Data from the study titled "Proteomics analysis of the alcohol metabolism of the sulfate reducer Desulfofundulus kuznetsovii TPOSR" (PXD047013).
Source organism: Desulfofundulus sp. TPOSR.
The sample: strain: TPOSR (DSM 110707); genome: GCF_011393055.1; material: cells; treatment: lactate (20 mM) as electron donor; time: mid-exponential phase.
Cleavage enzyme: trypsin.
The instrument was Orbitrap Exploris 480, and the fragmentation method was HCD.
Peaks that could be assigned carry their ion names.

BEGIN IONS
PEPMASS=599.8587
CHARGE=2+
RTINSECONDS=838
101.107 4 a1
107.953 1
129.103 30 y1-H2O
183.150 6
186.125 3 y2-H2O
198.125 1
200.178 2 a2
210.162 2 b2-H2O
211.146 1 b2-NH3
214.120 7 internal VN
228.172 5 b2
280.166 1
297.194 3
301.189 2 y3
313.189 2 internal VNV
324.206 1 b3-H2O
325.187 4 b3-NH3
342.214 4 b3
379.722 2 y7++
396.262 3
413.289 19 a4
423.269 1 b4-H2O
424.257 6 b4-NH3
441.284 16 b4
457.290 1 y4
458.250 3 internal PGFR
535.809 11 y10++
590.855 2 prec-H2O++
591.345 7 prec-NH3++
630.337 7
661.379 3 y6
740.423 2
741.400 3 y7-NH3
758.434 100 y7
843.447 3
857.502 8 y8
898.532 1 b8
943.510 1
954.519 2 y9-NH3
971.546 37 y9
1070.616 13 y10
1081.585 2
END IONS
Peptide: KVNVPGFRPGK
Conf.: 0.99
Modifications: none; Calculated monoisotopic mass: 1197.6982 Da; Precursor error: +3.9 ppm; Observed mass: 1197.703 Da; Residues the ladder does not order: G6-F7, P9-K11